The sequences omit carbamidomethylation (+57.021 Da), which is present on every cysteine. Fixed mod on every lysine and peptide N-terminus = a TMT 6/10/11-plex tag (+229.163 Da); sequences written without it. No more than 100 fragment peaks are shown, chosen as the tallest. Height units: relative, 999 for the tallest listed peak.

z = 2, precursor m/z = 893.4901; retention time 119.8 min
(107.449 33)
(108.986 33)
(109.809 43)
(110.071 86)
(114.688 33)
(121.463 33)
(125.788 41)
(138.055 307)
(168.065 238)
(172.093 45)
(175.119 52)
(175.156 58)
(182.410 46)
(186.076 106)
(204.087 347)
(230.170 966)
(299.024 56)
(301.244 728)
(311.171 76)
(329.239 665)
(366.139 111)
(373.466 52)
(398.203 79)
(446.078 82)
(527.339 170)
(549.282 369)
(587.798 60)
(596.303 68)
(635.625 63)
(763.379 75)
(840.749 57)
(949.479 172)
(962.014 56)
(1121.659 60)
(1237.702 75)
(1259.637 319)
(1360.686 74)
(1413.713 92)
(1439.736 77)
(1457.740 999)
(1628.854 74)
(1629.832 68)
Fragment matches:
- 175.119: y1 +R
- 549.282: y4 +LTC
- 763.379: y6 +VD
- 949.479: y8 +SV
- 1259.637: y11 +PNV
- 1360.686: y12 +T
- 1457.740: y13 +P
- 329.239: b1 +V
- 527.339: b3 +PT
- 1237.702: b10
- 1439.736: y13-H2O
- 301.244: a1
- 311.171: int(PNV)
- 398.203: int(PNVS)
- 596.303: int(PTPNVS)
- 230.170: tag ion
Matches:
1. VPTPNVSVVDLTCR (prob. 0.99)
Calculated monoisotopic mass: 1784.9658 Da | Matched intensity: 69% | Bond coverage: 7 of 13 | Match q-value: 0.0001 | Protein: Glyceraldehyde-3-phosphate dehydrogenase (GAPDH, Q9N2D5) | Location: 233-246 | Residues whose order the peaks leave open: P4-V6, S7-V8, V9-D10, L11-C13

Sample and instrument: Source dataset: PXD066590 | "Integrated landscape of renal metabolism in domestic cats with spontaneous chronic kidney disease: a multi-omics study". The sample comes from Felis catus. Experimental condition: material: kidney medulla. Protein digestion was performed with trypsin. Spectrometer: Orbitrap Fusion Lumos.